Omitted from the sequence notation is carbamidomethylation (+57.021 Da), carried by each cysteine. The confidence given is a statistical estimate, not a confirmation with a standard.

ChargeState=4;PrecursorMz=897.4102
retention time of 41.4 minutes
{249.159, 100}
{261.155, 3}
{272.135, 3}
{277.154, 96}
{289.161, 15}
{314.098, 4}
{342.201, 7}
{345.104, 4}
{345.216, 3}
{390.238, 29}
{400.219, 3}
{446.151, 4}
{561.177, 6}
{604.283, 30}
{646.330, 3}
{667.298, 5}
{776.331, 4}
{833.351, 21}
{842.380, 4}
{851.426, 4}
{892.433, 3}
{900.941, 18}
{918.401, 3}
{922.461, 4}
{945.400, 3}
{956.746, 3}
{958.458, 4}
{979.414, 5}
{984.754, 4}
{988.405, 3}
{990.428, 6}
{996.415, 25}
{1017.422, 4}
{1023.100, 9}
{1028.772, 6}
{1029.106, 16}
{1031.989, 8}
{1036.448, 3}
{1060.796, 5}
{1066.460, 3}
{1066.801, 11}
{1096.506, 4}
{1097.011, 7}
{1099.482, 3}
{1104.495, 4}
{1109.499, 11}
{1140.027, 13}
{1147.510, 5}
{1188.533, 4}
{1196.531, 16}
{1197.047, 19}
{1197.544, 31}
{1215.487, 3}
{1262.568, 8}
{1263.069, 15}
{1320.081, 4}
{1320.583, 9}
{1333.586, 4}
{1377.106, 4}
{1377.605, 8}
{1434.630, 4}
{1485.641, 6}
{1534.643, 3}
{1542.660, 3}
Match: LYLLDTDNDMNSEFDRPITHSLYGGDWENR
P(correct): 99%
Formula: C156H228N42O54S | Monoisotopic mass: 3585.6107 Da | Mass error: +0.3 ppm | Bond coverage: 23 of 29 | Observed mass: 3585.612 Da
Fragment assignments: [(249.159, "a2"), (277.154, "b2"), (1197.544, "y20^2 M+1"), (604.283, "y4"), (390.238, "b3"), (996.415, "y8"), (833.351, "y7"), (1197.047, "y20^2"), (900.941, "y15^2"), (1029.106, "y26^3 M+1"), (1196.531, "y10"), (289.161, "y2"), (1263.069, "y21^2 M+1"), (1140.027, "y19^2"), (1109.499, "y9"), (1066.801, "y27^3 M+1"), (1320.583, "y22^2 M+1"), (1031.989, "y17^2"), (1377.605, "b12-H2O"), (1262.568, "y21^2"), (1097.011, "y18^2 M+1"), (342.201, "internal LLD"), (1028.772, "y26^3"), (990.428, "y25^3"), (667.298, "y11^2"), (776.331, "y6"), (1434.630, "y12"), (1377.106, "y23^2"), (958.458, "y16^2"), (345.104, "internal DND"), (1320.081, "y22^2"), (1096.506, "y18^2"), (446.151, "internal DTDN"), (1333.586, "y11"), (1188.533, "y20-NH3^2"), (1066.460, "y27^3"), (956.746, "y24^3"), (892.433, "y15-NH3^2"), (272.135, "y2-NH3"), (1542.660, "y26^2"), (918.401, "y23^3")]

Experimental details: The peptides come from proteins digested with trypsin. Fragmentation was carried out by HCD, with Q Exactive as the instrument.